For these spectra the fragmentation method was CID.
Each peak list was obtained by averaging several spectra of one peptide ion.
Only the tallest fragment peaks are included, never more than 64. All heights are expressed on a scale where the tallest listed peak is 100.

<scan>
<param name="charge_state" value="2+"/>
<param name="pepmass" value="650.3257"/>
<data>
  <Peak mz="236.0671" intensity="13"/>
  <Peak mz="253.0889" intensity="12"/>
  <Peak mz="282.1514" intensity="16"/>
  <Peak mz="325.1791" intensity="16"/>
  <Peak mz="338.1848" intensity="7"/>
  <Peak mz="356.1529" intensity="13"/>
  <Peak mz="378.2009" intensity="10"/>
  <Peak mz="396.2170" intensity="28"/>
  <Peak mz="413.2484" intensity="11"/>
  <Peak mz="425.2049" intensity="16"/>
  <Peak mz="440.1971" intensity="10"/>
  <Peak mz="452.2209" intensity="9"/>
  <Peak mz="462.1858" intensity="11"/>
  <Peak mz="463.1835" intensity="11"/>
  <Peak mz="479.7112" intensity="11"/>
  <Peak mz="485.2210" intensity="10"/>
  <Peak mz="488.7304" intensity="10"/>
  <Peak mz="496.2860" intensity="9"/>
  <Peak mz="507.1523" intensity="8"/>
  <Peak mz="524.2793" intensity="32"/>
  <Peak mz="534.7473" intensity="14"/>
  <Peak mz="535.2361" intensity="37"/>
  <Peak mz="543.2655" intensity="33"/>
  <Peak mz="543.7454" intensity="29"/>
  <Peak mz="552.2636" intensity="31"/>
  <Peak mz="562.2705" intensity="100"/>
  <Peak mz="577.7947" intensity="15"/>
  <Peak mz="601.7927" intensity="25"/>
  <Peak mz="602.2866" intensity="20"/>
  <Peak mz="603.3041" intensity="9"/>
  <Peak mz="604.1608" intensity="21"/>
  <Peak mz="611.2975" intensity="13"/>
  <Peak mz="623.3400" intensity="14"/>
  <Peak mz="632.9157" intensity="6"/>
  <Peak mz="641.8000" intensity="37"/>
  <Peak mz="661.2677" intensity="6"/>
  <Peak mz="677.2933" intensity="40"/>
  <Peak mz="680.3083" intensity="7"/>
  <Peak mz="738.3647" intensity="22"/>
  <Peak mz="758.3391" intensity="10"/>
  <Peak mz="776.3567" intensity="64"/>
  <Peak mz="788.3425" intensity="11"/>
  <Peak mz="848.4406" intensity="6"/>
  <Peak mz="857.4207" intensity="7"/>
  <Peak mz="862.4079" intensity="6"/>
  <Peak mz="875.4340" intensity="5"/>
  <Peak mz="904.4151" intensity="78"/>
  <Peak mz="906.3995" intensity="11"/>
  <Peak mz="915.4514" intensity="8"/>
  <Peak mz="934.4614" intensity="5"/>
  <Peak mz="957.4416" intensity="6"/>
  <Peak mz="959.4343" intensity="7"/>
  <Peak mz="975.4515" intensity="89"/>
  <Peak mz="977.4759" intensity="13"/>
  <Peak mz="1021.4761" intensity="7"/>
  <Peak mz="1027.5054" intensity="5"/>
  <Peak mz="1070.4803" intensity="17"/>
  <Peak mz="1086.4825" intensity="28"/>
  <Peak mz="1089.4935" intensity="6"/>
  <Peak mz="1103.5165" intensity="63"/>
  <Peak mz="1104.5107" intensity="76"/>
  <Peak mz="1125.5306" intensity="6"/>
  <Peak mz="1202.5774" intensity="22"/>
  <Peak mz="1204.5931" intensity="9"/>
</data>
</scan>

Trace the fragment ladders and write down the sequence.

The precursor's neutral mass is 1298.637 Da, given m/z 650.3257 and charge 2+.

Starting from water plus a proton (19.018), the y series reads from the C-terminus:
y2 338.1848: +319.1670 = maybe R + Y; order not shown
y3 425.2049: +87.0201 = S
y4 562.2705: +137.0656 = H
y5 677.2933: +115.0228 = D
y6 776.3567: +99.0634 = V
y7 904.4151: +128.0584 = Q
y8 975.4515: +71.0364 = A
y9 1103.5165: +128.0650 = Q
y10 1202.5774: +99.0609 = V
From the final y ion to the full peptide (MH+): 97.07 = P

b series, reading in from the N-terminus, initial value a proton (1.007):
b 325.1791: +324.1718 = a gap (residues unknown)
b 396.2170: +71.0379 = A
b 524.2793: +128.0623 = Q
b 623.3400: +99.0607 = V
b 738.3647: +115.0247 = D
b 875.4340: +137.0693 = H
b 1125.5306: +250.0966 = maybe C + F, or S + Y; order not shown
Taking water and the last b ion from MH+ leaves 156.10 = R

From b 1125.5306, y 338.1848 and the neutral mass: 163.06 = Y

matched_peptide = PVQAQVDHSYR; calculated_mass = 1298.637 Da.

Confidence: confident
Peak labels: 338.1848: y2; 425.2049: y3; 562.2705: y4; 677.2933: y5; 776.3567: y6; 904.4151: y7; 975.4515: y8; 1103.5165: y9; 552.2636: y9^2; 1202.5774: y10; 601.7927: y10^2; 325.1791: b3; 396.2170: b4; 524.2793: b5; 623.3400: b6; 738.3647: b7; 875.4340: b8; 1125.5306: b10; 758.3391: y6-18; 957.4416: y8-18; 479.7112: y8-17^2; 1086.4825: y9-17; 543.2655: y9-18^2; 543.7454: y9-17^2; 378.2009: b4-18; 857.4207: b8-18; 496.2860: a5; 641.8000: precursor-17^2; 253.0889: internal-DH; 602.2866: y10^2 M+1; 1104.5107: y9 M+1